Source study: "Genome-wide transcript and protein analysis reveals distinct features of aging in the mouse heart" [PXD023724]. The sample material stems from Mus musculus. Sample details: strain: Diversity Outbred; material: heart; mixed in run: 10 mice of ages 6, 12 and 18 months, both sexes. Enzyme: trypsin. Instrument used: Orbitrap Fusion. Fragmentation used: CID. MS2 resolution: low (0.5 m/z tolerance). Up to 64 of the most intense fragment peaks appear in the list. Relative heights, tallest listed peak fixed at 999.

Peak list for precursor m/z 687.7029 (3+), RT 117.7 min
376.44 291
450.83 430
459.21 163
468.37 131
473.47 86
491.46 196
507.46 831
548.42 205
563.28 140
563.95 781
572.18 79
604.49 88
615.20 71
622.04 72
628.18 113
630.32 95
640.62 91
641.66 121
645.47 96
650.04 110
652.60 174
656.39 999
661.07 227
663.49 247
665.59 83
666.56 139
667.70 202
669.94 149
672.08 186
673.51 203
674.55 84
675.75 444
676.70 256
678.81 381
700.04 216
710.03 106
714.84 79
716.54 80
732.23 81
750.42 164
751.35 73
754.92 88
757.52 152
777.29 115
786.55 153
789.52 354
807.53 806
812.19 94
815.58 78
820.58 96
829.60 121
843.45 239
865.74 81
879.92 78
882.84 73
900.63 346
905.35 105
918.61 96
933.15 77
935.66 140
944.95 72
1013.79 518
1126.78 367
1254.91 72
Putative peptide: [+229.1629]-LPEEMALLQGSN[+0.9840]GDK[+229.1629], firm, 99%
Chemical formula: C83[13C]8H151N19[15N]2O30S | Monoisotopic mass: 2060.0866 Da | Mass error: +0.2 ppm | Intensity explained: 63% | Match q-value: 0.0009 | From protein: Cell surface glycoprotein MUC18 (Mcam, Q8R2Y2) | Organism: Mus musculus | Observed mass: 2060.087 Da | Order not shown by the fragments: L1-M5
Identified fragments: 656.39 = b10++, 507.46 = b7++, 807.53 = y6, 563.95 = b8++, 1013.79 = b7, 450.83 = b6++, 1126.78 = b8, 789.52 = y6-H2O, 900.63 = b6, 376.44 = y1, 663.49 = y4, 843.45 = b14++, 700.04 = b11++, 548.42 = y3, 673.51 = y11-H2O++, 491.46 = y2, 750.42 = y5, 757.52 = b12++, 935.66 = y7, 468.37 = y7++, 829.60 = b5, 628.18 = b9++, 645.47 = y4-H2O, 918.61 = y7-NH3, 473.47 = y2-H2O, 751.35 = y5 isotope, 1254.91 = b9